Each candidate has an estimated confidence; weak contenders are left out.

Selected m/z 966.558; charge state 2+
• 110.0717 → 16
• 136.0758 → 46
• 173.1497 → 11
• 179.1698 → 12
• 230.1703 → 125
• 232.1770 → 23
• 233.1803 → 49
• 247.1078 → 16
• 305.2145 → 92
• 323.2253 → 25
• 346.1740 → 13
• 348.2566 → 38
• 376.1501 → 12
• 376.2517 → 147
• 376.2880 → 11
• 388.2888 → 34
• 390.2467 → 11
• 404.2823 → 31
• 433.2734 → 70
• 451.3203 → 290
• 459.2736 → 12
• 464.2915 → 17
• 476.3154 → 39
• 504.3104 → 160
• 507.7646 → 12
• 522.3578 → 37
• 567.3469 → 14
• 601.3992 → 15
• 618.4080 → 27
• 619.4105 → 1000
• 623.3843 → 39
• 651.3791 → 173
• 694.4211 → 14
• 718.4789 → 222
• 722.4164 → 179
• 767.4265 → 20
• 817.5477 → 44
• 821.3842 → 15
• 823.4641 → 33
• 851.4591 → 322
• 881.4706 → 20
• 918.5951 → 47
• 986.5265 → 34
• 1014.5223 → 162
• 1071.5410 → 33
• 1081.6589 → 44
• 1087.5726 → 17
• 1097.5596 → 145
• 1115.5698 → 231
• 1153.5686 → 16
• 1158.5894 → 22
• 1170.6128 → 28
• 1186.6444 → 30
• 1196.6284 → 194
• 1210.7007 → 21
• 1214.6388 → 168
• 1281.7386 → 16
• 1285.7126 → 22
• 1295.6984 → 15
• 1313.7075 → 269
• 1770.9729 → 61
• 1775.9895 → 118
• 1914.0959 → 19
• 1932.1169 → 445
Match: [TMTpro]-AGAFAEYTVVPAK[TMTpro]
ID confidence: firm, 99%
Next best: none in contention
PTMs: a TMTpro tag on the N-terminus and a TMTpro tag on K13
Chemical formula: C78[13C]14H144N16[15N]4O24
Calculated mass: 1931.1013 Da
Explained intensity: 85%
Cleavages seen: 12 of 12
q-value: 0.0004
Protein match: 15-oxoprostaglandin 13-reductase (ZADH2, A0A9F2NB00)
Location: 162-174
Neutral mass: 1931.101 Da
Peak assignments:
136.0758 → immonium Y
305.2145 → cleaved tag
348.2566 → a1
376.2517 → b1
433.2734 → b2
451.3203 → y1
476.3154 → a3
504.3104 → b3
522.3578 → y2
601.3992 → y3-H2O
619.4105 → y3
623.3843 → a4
651.3791 → b4
694.4211 → a5
718.4789 → y4
722.4164 → b5
817.5477 → y5
823.4641 → a6
851.4591 → b6
918.5951 → y6
986.5265 → a7
1014.5223 → b7
1081.6589 → y7
1087.5726 → a8
1097.5596 → b8-H2O
1115.5698 → b8
1186.6444 → a9
1196.6284 → b9-H2O
1210.7007 → y8
1214.6388 → b9
1281.7386 → y9
1285.7126 → a10
1295.6984 → b10-H2O
1313.7075 → b10
1932.1169 → p

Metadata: Source organism: Python bivittatus. Conditions of this sample: material: heart ventricle tissue; mixed: pooled feeding timepoints (TMT multiplex). Digested with trypsin. The instrument was Q Exactive HF-X. The software merged each recognised isotope cluster into one peak at charge 1.